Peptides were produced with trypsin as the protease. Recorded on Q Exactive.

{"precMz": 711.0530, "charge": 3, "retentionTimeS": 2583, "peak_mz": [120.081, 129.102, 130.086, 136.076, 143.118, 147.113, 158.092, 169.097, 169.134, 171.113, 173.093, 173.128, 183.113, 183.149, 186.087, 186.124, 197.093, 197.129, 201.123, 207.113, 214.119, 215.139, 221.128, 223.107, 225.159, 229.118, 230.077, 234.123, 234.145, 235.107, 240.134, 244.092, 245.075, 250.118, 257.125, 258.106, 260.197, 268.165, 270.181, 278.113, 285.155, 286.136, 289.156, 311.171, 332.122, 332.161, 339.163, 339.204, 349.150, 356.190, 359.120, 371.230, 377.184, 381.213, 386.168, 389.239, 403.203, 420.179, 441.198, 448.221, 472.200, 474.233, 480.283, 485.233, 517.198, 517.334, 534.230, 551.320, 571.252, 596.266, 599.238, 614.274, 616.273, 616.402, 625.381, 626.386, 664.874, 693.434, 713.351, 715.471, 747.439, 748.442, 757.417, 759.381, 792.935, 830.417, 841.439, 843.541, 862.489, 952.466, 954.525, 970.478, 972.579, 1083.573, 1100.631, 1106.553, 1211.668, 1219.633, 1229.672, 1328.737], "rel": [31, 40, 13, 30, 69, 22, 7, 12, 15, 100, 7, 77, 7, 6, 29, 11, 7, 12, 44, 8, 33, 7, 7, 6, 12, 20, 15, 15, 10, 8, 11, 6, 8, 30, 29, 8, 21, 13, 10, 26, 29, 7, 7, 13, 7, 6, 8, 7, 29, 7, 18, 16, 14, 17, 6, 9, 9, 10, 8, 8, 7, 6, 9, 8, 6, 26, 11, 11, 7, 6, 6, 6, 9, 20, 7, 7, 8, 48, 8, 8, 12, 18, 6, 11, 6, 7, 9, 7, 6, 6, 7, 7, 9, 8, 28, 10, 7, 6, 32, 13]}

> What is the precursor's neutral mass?
Applying (m/z − 1.00728) × 3 yields 2130.137 Da.

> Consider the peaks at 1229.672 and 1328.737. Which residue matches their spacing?
Difference 99.065, in line with valine (V) (residue mass 99.068).

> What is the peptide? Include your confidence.
VAVNYANAVEGAEQVVKEIK
ID confidence: 0.99

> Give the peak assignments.
y1-18	129.102
y1-17	130.086
Y immonium	136.076
a2	143.118
y1	147.113
b2	171.113
int(ANA)	257.125
int(EGA)	258.106
y2	260.197
b3	270.181
int(AVN)	285.155
int(NYA)	349.150
int(ANAV)	356.190
y3-18	371.230
int(VNY)	377.184
int(GAEQ)	386.168
y3	389.239
int(AVNY)	448.221
y4	517.334
y5	616.402
y12^2	664.874
y6	715.471
y14^2	757.417
y15^2	792.935
y8	972.579
y10	1100.631
y11-18	1211.668
y11	1229.672
y12	1328.737